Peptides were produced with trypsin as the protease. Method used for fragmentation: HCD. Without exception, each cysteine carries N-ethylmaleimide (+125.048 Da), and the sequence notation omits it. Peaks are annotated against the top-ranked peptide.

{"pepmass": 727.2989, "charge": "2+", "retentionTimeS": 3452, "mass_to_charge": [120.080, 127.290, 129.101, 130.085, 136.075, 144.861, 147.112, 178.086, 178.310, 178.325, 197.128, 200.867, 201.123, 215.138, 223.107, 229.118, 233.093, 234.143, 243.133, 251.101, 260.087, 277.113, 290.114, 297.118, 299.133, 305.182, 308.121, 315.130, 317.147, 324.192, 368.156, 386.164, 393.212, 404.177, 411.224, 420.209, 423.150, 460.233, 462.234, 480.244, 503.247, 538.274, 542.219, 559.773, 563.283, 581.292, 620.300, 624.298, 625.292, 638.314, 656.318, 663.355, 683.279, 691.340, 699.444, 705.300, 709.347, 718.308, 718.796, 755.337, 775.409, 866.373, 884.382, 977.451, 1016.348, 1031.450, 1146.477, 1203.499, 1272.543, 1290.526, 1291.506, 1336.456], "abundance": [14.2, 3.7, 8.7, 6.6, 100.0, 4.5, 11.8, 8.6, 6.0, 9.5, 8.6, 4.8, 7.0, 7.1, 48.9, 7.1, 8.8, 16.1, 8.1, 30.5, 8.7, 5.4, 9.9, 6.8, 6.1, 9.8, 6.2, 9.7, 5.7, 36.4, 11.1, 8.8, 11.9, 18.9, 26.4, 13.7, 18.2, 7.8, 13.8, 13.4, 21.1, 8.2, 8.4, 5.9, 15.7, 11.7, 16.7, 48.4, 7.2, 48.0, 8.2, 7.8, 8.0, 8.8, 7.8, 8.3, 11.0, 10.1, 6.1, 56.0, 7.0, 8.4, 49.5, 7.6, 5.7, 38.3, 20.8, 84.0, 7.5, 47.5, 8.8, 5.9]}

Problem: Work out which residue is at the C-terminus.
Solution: Lysine, K.

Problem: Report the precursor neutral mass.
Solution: Using (m/z − 1.00728) × 2, the mass is 1452.583 Da.

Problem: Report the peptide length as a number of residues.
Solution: The peptide has 13 residues.

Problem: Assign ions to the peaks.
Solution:
147.11,y1
234.14,y2
305.18,y3
420.21,y4
624.30,y6
755.34,y7
884.38,y8
1031.45,y9
1146.48,y10
1203.50,y11
1290.53,y12
251.10,b2
308.12,b3
423.15,b4
129.10,y1-H2O
130.09,y1-NH3
866.37,y8-H2O
233.09,b2-H2O
290.11,b3-H2O
223.11,a2
718.80,parent-NH3++
260.09,internal SGD
120.08,imm F
136.08,imm Y

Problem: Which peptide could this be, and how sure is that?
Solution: {"YSGDFEMGFDASK": 0.99}

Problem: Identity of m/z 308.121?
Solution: The identity of the m/z 308.121 peak is b3: the first 3 residues (YSG), charge 1+.